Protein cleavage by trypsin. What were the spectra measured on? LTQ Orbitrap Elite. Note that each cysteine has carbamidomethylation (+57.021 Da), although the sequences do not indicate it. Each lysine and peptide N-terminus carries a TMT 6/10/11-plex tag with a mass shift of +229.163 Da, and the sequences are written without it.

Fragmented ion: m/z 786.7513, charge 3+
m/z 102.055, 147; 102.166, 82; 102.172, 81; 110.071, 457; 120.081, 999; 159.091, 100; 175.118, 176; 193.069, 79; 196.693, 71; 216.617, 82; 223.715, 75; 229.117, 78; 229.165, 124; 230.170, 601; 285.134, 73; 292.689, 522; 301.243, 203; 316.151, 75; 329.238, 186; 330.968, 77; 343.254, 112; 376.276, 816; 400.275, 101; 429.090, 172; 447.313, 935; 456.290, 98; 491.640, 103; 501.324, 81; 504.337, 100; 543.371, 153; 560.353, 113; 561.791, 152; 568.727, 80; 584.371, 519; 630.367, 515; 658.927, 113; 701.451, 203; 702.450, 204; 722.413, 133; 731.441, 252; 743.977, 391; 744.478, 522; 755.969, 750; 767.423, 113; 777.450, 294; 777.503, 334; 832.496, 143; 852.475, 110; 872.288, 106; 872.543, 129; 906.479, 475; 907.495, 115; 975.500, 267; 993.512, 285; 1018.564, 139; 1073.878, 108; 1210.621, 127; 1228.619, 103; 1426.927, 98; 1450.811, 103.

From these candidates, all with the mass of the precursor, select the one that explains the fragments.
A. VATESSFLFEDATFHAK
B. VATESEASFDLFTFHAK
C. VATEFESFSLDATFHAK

C
b and y ions that find a matching peak: 11 for A, 10 for B and 13 for C.

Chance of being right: 99%
Fragment matches: imm(E) at 102.055, imm(H) at 110.071, imm(F) at 120.081, int. LD at 229.117, cleaved tag at 230.170, int. FH at 285.134, y3++ at 292.689, a1 at 301.243, int. SLD at 316.151, b1 at 329.238, y1 at 376.276, b2 at 400.275, y2 at 447.313, b3 at 501.324, y3 at 584.371, b4 at 630.367, y4 at 731.441, y5 at 832.496, b6 at 906.479, b7-H2O at 975.500, b7 at 993.512, y7 at 1018.564